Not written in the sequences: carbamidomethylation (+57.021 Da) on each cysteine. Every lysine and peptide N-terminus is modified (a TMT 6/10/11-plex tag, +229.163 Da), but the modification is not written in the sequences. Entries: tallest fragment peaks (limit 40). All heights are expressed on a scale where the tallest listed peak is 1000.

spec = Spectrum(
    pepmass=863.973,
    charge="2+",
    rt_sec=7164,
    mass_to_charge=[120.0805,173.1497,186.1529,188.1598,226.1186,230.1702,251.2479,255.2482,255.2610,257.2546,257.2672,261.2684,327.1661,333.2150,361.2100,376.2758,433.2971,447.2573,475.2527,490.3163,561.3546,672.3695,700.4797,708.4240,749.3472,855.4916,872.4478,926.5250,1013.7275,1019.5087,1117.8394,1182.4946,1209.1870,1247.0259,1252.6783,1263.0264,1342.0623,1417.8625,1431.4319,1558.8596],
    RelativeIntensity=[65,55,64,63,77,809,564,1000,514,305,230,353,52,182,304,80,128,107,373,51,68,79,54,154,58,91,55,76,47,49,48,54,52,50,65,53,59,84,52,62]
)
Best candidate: MNPQTAFFQGK
Conf.: 0.99
Calculated monoisotopic mass: 1725.9278 Da
Intensity explained: 40%
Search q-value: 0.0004
Protein's organism: Cyprinodon variegatus
Observed mass: 1725.931 Da
Order not fixed by the main ion series: P3-T5
Annotated peaks: y(1) = 376.28 | y(2) = 433.30 | y(3) = 561.35 | y(4) = 708.42 | y(5) = 855.49 | y(6) = 926.53 | y(9) = 1252.68 | b(1) = 361.21 | b(2) = 475.25 | b(6) = 872.45 | b(7) = 1019.51 | a(1) = 333.22 | a(2) = 447.26 | internal-PQT = 327.17 | F immonium = 120.08 | intact tag = 230.17

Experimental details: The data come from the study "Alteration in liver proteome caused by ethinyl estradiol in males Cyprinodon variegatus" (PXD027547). The sample is from Cyprinodon variegatus. The proteins were cleaved with trypsin. The instrument used was LTQ Orbitrap Elite.